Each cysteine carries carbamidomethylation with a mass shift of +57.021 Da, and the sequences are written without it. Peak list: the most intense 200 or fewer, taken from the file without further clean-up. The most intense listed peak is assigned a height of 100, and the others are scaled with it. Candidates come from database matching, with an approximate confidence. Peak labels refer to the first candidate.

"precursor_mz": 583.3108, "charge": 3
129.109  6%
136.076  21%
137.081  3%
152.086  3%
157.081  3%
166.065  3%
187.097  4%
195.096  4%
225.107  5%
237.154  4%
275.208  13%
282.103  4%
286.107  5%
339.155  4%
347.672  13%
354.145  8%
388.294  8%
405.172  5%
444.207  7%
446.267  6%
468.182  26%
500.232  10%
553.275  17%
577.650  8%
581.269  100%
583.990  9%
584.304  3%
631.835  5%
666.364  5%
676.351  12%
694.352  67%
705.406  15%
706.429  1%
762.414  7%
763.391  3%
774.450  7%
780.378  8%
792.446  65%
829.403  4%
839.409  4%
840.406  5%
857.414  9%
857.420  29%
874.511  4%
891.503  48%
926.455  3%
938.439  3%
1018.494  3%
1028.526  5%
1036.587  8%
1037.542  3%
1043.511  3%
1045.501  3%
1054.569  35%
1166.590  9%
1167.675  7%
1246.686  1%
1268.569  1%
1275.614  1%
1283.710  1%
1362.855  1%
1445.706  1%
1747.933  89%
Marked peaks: 275.208 = y2 | 388.294 = y3 | 705.406 = y6 | 792.446 = y7 | 891.503 = y8 | 446.267 = y8(2+) | 1054.569 = y9 | 1167.675 = y10 | 762.414 = y13(2+) | 225.107 = b2 | 354.145 = b3 | 468.182 = b4 | 581.269 = b5 | 694.352 = b6 | 347.672 = b6(2+) | 857.414 = b7 | 1043.511 = b9 | 774.450 = y7-H2O | 874.511 = y8-NH3 | 1036.587 = y9-H2O | 1037.542 = y9-NH3 | 676.351 = b6-H2O | 339.155 = b6-NH3(2+) | 839.409 = b7-H2O | 840.406 = b7-NH3 | 938.439 = b8-H2O | 553.275 = a5 | 666.364 = a6 | 577.650 = precursor-NH3(3+) | 1747.933 = precursor | 444.207 = int. SENI | 136.076 = imm Y | 137.081 = imm Y+i
Best hit: HSENILYVSSETIKK, 0.99
Molecular formula: C77H126N20O26; Theoretical neutral mass: 1746.9152 Da; Error: -2.7 ppm; Backbone bonds with an ion: 10 of 14; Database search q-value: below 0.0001; Residues the ladder does not order: H1-S2, S10-T12

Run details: The digestion used trypsin.